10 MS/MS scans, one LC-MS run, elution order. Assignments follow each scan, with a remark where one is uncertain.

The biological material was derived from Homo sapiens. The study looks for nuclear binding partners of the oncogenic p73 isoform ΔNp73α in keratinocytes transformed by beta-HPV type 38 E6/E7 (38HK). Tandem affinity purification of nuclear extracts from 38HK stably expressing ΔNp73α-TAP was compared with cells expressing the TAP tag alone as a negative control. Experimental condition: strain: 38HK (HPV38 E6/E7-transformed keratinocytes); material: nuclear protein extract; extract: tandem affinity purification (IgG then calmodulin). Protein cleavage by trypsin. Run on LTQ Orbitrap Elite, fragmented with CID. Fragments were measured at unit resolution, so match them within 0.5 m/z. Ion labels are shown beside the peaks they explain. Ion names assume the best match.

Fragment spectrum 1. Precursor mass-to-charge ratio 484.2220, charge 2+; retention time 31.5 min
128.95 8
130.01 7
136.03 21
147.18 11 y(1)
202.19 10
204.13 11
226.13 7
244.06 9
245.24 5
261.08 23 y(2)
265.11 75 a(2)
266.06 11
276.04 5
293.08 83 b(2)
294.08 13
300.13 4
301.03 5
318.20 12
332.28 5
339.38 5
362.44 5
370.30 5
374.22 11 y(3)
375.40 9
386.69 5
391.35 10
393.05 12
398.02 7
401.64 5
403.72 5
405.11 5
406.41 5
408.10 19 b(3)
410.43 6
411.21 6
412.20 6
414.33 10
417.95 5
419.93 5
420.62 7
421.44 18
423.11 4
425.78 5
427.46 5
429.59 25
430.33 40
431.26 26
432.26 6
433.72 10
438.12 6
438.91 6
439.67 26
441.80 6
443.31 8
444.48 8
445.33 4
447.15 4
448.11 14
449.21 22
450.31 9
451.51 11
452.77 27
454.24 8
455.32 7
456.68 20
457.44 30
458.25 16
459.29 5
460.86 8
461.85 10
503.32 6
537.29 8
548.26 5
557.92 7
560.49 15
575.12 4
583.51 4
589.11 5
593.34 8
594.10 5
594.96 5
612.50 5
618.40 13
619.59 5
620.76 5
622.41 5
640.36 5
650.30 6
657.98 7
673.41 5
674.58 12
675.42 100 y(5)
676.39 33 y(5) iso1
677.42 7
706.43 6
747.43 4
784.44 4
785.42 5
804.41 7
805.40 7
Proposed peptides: {"YEDE(+57.02)INK": "doubtful, 25%", "YED(+57.02)EINK": "doubtful, 10%", "YEDEINK(+57.02)": "doubtful, 5%"}
Positional isomers that this scan does not fully resolve.

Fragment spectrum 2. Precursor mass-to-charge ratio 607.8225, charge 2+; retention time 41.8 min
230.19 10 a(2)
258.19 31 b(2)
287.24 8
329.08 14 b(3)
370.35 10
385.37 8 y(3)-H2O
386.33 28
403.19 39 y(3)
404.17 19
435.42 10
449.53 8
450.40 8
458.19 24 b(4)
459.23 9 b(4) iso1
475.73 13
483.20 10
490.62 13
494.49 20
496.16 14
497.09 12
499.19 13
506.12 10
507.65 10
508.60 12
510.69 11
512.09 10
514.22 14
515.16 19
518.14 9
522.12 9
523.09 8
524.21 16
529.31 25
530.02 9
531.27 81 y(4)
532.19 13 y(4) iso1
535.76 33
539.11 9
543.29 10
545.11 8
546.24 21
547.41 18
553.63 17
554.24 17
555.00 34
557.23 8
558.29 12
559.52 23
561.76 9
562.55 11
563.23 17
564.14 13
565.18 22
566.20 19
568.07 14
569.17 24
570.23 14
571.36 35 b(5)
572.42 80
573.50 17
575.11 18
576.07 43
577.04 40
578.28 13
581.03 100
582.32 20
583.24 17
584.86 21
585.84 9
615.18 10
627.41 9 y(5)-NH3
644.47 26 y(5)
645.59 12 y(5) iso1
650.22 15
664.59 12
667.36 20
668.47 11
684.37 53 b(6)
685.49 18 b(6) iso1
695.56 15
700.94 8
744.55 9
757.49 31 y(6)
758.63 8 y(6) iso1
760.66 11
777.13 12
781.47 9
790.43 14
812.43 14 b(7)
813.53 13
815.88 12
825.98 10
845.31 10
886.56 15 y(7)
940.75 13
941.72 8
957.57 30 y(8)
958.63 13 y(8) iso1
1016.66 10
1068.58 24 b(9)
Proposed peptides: {"(+57.02)-AEAELLQQQK": "leaning, 65%", "AE(+57.02)AELLQQQK": "doubtful, 5%"}
Positional isomers that this scan does not fully resolve.

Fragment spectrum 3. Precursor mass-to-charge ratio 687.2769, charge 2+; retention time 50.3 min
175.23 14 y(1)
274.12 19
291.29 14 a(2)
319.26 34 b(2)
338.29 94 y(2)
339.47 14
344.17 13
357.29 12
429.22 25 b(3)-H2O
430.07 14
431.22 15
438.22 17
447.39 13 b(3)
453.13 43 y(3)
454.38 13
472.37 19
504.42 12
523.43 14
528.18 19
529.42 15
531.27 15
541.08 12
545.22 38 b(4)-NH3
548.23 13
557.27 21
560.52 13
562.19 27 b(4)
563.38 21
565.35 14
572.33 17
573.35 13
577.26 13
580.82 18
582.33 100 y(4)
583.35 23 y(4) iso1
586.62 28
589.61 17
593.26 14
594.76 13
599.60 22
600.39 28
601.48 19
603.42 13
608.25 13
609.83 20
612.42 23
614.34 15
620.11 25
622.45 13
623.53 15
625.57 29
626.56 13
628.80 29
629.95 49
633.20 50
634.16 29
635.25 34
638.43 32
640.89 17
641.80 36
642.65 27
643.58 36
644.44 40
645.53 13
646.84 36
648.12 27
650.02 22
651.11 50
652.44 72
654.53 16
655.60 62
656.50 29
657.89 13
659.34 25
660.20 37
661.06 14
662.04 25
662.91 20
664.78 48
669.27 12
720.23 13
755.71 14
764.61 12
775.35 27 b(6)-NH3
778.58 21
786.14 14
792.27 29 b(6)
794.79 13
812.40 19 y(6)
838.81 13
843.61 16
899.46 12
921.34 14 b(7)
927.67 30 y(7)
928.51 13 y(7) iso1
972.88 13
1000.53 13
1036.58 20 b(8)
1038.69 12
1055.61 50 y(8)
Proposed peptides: {"(+57.02)-NM(+15.99)QDMVEDYR": "leaning, 80%"}

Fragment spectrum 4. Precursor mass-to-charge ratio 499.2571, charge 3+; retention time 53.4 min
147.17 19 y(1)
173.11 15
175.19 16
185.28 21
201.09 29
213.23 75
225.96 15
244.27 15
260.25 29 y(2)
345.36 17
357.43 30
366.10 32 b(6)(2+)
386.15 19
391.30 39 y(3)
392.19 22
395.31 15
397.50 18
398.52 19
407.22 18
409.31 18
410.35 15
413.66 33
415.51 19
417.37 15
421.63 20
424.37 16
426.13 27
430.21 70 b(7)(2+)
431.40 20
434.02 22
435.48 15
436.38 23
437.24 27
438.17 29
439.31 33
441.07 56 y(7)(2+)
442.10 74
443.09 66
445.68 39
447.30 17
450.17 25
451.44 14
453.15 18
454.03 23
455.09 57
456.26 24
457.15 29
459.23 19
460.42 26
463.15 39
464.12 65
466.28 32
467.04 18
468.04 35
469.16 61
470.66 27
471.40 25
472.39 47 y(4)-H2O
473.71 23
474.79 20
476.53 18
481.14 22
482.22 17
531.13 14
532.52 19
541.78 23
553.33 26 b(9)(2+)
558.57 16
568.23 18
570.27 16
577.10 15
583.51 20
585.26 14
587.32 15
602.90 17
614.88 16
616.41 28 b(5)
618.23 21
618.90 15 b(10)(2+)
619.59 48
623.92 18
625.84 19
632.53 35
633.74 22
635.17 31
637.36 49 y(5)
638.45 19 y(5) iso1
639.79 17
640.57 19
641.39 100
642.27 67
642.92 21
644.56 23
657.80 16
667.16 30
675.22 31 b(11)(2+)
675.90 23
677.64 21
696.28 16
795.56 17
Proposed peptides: {"(+57.02)-RTTAENEFVMLK": "tentative, 55%"}

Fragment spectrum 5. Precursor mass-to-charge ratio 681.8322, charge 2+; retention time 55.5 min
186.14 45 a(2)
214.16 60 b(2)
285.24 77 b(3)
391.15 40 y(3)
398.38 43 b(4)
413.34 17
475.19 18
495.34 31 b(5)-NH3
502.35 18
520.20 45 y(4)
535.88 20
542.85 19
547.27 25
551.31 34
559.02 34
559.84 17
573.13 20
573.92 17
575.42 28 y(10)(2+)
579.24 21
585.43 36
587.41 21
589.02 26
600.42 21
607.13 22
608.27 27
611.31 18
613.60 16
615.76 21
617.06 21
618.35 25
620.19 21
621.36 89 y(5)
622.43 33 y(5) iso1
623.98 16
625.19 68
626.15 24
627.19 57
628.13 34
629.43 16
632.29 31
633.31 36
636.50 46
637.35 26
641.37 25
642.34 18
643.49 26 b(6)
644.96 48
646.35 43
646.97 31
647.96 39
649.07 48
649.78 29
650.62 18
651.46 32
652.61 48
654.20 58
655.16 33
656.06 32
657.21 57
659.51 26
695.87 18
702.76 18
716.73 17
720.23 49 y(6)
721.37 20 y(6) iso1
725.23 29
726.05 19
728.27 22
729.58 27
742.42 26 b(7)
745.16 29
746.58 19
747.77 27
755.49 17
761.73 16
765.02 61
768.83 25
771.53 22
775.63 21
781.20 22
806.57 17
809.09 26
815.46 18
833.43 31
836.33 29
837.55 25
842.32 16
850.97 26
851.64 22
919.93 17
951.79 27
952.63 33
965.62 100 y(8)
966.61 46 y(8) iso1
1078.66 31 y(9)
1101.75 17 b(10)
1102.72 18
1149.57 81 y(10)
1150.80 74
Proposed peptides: {"(+57.02)-GVAINMVTEEDK": "tentative, 60%"}

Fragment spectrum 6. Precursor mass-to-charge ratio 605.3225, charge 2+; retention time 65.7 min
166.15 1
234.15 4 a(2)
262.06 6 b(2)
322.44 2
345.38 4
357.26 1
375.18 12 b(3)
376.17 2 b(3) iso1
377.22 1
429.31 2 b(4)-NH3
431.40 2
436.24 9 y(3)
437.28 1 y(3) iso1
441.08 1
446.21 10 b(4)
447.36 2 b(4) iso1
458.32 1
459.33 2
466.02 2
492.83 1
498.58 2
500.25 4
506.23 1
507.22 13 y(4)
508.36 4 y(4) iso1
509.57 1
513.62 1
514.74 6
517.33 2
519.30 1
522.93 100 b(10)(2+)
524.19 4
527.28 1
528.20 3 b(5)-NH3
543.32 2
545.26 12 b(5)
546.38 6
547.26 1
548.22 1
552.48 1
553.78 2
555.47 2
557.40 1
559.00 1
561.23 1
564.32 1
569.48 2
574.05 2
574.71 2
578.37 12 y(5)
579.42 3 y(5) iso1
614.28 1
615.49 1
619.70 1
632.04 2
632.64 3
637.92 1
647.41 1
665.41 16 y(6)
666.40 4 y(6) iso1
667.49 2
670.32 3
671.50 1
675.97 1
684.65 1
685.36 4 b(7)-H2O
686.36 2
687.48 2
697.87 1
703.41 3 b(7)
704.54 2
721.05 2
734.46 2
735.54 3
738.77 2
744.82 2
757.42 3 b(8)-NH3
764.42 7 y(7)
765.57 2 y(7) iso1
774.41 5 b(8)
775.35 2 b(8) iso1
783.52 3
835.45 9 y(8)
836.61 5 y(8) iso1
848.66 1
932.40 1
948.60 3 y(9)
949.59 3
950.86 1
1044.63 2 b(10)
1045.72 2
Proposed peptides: {"NFIAVSAANRF": "confident, 99%"}
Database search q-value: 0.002
Residues the ladder does not order: N1-F2, N9-R10

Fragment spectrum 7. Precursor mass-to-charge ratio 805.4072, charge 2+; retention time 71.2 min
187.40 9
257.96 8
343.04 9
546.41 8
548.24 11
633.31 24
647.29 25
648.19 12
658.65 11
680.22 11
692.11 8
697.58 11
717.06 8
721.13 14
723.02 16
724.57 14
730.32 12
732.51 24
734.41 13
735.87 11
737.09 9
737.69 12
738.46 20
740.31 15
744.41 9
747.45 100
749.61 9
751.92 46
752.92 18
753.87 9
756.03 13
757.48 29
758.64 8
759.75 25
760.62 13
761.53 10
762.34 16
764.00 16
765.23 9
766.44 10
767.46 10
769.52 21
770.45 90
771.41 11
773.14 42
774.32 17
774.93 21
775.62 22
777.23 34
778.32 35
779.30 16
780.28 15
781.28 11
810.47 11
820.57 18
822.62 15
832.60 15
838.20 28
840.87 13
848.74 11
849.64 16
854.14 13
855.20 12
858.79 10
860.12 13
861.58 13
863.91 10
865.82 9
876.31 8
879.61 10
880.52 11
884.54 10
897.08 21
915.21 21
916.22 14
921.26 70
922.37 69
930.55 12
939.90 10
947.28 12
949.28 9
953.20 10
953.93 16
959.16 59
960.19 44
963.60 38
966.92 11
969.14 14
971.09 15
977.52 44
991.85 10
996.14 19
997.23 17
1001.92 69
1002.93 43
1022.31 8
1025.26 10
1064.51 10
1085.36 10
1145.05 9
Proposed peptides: no reliable match

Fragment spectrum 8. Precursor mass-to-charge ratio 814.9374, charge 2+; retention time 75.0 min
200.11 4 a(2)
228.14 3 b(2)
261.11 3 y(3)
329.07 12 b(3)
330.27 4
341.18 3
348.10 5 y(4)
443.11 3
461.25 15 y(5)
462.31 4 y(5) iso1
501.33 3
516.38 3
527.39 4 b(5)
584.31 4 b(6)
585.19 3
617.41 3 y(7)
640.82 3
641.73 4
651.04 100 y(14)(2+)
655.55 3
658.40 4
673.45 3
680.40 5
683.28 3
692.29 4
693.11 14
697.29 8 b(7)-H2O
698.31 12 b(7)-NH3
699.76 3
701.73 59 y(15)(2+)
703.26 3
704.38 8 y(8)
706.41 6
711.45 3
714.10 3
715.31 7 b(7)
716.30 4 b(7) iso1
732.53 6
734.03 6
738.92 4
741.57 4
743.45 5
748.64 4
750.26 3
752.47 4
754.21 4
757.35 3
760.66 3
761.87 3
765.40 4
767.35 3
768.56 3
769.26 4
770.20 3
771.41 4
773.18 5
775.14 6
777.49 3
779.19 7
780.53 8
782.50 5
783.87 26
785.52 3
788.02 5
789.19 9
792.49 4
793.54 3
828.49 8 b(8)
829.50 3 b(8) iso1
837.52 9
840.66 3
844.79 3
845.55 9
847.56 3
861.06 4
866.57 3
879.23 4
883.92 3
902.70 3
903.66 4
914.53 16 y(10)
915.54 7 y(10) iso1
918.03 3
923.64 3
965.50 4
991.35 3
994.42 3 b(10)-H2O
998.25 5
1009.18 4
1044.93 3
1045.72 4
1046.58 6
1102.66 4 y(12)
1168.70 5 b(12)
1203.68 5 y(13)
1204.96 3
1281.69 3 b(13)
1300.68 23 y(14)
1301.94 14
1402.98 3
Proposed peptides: {"(+57.02)-GLTPTGMLPSGVLSGGK": "leaning, 70%"}

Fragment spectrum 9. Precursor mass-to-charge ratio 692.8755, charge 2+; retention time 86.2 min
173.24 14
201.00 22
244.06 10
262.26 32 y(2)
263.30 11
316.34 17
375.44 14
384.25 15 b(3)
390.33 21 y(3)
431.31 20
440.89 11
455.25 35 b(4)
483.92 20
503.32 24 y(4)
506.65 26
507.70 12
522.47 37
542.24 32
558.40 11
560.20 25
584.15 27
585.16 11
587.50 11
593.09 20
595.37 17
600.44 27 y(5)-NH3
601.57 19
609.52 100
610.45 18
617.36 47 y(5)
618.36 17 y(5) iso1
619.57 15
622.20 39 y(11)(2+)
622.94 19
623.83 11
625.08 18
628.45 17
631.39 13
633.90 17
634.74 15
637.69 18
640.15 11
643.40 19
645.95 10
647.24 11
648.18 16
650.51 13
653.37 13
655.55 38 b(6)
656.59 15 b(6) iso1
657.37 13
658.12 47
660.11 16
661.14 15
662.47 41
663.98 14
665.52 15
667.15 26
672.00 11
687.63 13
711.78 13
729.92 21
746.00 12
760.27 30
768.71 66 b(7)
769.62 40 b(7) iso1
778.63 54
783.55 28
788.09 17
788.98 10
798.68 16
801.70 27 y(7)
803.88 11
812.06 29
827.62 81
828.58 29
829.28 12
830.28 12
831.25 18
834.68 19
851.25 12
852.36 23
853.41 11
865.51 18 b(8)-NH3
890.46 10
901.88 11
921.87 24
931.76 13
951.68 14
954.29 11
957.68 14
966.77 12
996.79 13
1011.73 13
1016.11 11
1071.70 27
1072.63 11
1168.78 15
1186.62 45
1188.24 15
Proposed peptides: {"(+43.01)-VQIAEAINLQDK": "fairly confident, 90%"}
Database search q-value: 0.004
Residues the ladder does not order: Q2-I3, D11-K12

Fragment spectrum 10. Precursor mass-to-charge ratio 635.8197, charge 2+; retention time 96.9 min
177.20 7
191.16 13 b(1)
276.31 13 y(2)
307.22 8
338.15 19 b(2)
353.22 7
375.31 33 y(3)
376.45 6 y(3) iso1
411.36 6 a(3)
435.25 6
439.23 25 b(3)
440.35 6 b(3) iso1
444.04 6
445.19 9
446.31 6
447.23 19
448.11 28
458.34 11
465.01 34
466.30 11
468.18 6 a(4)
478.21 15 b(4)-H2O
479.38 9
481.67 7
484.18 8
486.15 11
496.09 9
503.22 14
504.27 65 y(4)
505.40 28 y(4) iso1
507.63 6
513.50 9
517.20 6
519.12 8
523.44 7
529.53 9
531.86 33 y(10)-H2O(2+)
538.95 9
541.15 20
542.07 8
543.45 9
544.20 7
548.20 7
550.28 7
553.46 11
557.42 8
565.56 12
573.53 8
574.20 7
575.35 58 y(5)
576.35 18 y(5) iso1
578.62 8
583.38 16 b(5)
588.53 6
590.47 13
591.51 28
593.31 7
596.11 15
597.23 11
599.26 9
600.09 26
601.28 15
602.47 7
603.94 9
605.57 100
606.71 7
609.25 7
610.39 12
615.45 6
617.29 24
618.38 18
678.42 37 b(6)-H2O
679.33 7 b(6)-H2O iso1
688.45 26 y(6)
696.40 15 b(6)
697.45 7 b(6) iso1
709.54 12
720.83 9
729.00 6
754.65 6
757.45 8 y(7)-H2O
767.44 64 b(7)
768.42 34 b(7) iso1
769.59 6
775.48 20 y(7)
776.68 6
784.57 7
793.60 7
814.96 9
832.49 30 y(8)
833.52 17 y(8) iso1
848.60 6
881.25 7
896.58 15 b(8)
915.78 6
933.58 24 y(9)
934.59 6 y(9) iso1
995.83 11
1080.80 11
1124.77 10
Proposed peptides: {"(+43.01)-FFTGSLAEVEK": "fairly confident, 90%"}
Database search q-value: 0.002
Residues the ladder does not order: E10-K11